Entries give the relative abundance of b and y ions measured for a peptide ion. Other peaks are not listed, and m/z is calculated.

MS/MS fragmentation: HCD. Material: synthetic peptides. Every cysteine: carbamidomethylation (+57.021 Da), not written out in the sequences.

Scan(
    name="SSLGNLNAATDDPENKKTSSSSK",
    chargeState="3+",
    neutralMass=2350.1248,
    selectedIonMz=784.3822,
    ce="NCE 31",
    ions=[(147.113,8,"y1"),(175.071,31,"b2"),(495.241,17,"y5"),(596.812,69,"y11^2"),(654.326,34,"y12^2"),(724.384,13,"y7"),(762.363,34,"y14^2"),(797.881,66,"y15^2"),(833.400,53,"y16^2"),(890.421,100,"y17^2"),(946.963,42,"y18^2"),(1003.985,24,"y19^2"),(1032.496,73,"y20^2"),(1089.038,20,"y21^2"),(1192.617,39,"y11"),(1307.644,15,"y12")]
)

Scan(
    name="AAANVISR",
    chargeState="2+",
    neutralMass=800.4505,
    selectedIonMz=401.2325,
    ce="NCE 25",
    ions=[(143.081,65,"b2"),(175.119,6,"y1"),(214.119,18,"b3"),(237.655,1,"y4^2"),(262.151,27,"y2"),(294.677,4,"y5^2"),(328.162,9,"b4"),(330.195,6,"y6^2"),(365.714,5,"y7^2"),(375.235,81,"y3"),(427.230,8,"b5"),(474.303,41,"y4"),(540.314,1,"b6"),(588.346,66,"y5"),(659.383,100,"y6"),(730.421,10,"y7")]
)

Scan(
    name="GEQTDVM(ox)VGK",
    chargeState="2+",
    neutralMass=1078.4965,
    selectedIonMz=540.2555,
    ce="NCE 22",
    ions=[(147.113,3,"y1"),(187.071,40,"b2"),(204.134,23,"y2"),(303.203,14,"y3"),(315.130,29,"b3"),(332.670,1,"y6^2"),(383.194,1,"y7^2"),(416.178,14,"b4"),(447.223,100,"y8^2"),(450.238,20,"y4"),(511.745,3,"y9^2"),(549.307,19,"y5"),(630.273,6,"b6"),(664.333,32,"y6"),(765.381,73,"y7"),(777.308,5,"b7"),(893.440,33,"y8"),(933.398,2,"b9")]
)

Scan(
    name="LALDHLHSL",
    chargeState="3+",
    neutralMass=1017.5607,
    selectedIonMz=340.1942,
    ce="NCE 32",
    ions=[(110.071,100,"Imm-H"),(132.102,35,"y1"),(185.128,35,"b2"),(219.134,51,"y2"),(303.672,19,"y5^2"),(356.193,93,"y3"),(361.185,25,"y6^2"),(417.727,12,"y7^2"),(444.240,6,"b8^2"),(453.246,3,"y8^2"),(469.277,12,"y4"),(550.298,33,"b5"),(606.336,17,"y5"),(721.363,32,"y6"),(834.447,4,"y7")]
)

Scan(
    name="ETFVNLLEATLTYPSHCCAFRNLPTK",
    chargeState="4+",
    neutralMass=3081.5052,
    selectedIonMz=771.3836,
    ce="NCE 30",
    ions=[(147.113,9,"y1"),(231.098,13,"b2"),(248.160,1,"y2"),(345.213,15,"y3"),(378.166,12,"b3"),(477.234,5,"b4"),(529.922,10,"y13^3"),(584.277,6,"y14^3"),(591.277,2,"b5"),(617.959,2,"y15^3"),(633.808,2,"y10^2"),(655.654,6,"y16^3"),(689.336,6,"y17^3"),(702.337,8,"y11^2"),(704.361,8,"b6"),(713.015,5,"y18^3"),(728.441,2,"y6"),(745.853,5,"y12^2"),(756.030,6,"y19^3"),(793.724,8,"y20^3"),(794.380,100,"y13^2"),(831.419,2,"y21^3"),(869.433,5,"y22^3"),(875.911,36,"y14^2"),(902.456,5,"y23^3"),(926.435,71,"y15^2"),(946.488,6,"b8"),(982.977,31,"y16^2"),(1033.501,32,"y17^2"),(1069.020,34,"y18^2"),(1106.578,5,"y9"),(1133.541,40,"y19^2"),(1190.083,13,"y20^2"),(1587.752,5,"y13")]
)

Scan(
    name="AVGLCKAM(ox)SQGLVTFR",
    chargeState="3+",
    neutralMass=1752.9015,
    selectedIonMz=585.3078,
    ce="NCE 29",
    ions=[(171.113,31,"b2"),(175.119,4,"y1"),(228.134,14,"b3"),(261.655,1,"y4^2"),(322.187,4,"y2"),(341.218,2,"b4"),(410.737,1,"y7^2"),(423.235,17,"y3"),(467.728,1,"b9^2"),(501.249,1,"b5"),(522.303,20,"y4"),(527.771,1,"y9^2"),(531.757,1,"b10^2"),(560.268,2,"b11^2"),(563.290,1,"y10^2"),(616.810,1,"b12^2"),(627.337,10,"y11^2"),(629.344,1,"b6"),(635.388,6,"y5"),(666.344,1,"b13^2"),(692.409,33,"y6"),(700.381,2,"b7"),(707.352,37,"y12^2"),(763.895,7,"y13^2"),(792.405,100,"y14^2"),(820.468,5,"y7"),(841.939,1,"y15^2"),(847.416,2,"b8"),(907.500,10,"y8"),(934.448,1,"b9"),(1054.535,5,"y9"),(1119.529,1,"b11"),(1125.572,9,"y10"),(1253.667,2,"y11")]
)

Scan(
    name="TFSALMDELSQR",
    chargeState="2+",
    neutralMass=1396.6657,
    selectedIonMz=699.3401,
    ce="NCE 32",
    ions=[(175.119,10,"y1"),(249.123,36,"b2"),(303.178,4,"y2"),(336.155,13,"b3"),(390.210,16,"y3"),(407.193,7,"b4"),(503.294,14,"y4"),(520.277,3,"b5"),(632.336,31,"y5"),(747.363,50,"y6"),(878.404,95,"y7"),(991.488,55,"y8"),(1062.525,30,"y9"),(1149.557,100,"y10"),(1296.625,1,"y11")]
)

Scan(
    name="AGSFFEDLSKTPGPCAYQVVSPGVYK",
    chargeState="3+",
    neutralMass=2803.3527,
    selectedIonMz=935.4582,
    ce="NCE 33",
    ions=[(129.066,6,"b2"),(147.113,13,"y1"),(216.098,23,"b3"),(310.176,45,"y2"),(363.166,13,"b4"),(409.245,4,"y3"),(466.266,6,"y4"),(510.235,7,"b5"),(563.319,100,"y5"),(639.277,3,"b6"),(650.351,62,"y6"),(734.369,12,"y13^2"),(749.419,43,"y7"),(754.304,9,"b7"),(811.406,42,"y15^2"),(848.488,36,"y8"),(861.930,6,"y16^2"),(867.388,4,"b8"),(925.977,3,"y17^2"),(954.420,6,"b9"),(969.493,4,"y18^2"),(976.546,21,"y9"),(1026.035,4,"y19^2"),(1082.515,4,"b10"),(1083.549,9,"y20^2"),(1121.528,4,"b21^2"),(1139.609,19,"y10"),(1148.070,4,"y21^2"),(1183.563,16,"b11"),(1210.647,11,"y11"),(1221.604,4,"y22^2"),(1370.677,5,"y12"),(1467.730,7,"y13"),(1524.752,5,"y14"),(1621.804,23,"y15")]
)

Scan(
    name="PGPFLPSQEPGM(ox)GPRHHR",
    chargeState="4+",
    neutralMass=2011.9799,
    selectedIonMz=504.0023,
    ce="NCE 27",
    ions=[(155.081,3,"b2"),(175.119,4,"y1"),(252.134,1,"b3"),(354.179,16,"y9^3"),(380.210,1,"y6^2"),(399.203,14,"b4"),(439.879,1,"y11^3"),(482.238,4,"y8^2"),(501.241,21,"y13^3"),(512.287,50,"b5"),(530.765,100,"y9^2"),(538.935,1,"y14^3"),(595.286,25,"y10^2"),(609.340,1,"b6"),(613.630,1,"b17^3"),(659.315,15,"y11^2"),(696.372,2,"b7"),(702.831,11,"y12^2"),(751.357,4,"y13^2"),(807.900,1,"y14^2"),(824.430,4,"b8"),(953.473,2,"b9"),(1050.526,1,"b10")]
)

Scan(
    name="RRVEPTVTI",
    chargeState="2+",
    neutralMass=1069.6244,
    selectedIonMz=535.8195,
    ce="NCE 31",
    ions=[(132.102,15,"y1"),(233.150,84,"y2"),(271.164,24,"b4^2"),(313.210,6,"b2"),(319.690,7,"b5^2"),(332.218,5,"y3"),(370.214,56,"b6^2"),(412.278,13,"b3"),(419.748,83,"b7^2"),(457.769,5,"y8^2"),(470.272,100,"b8^2"),(530.318,33,"y5"),(541.320,49,"b4"),(739.421,4,"b6"),(838.489,29,"b7"),(914.531,4,"y8")]
)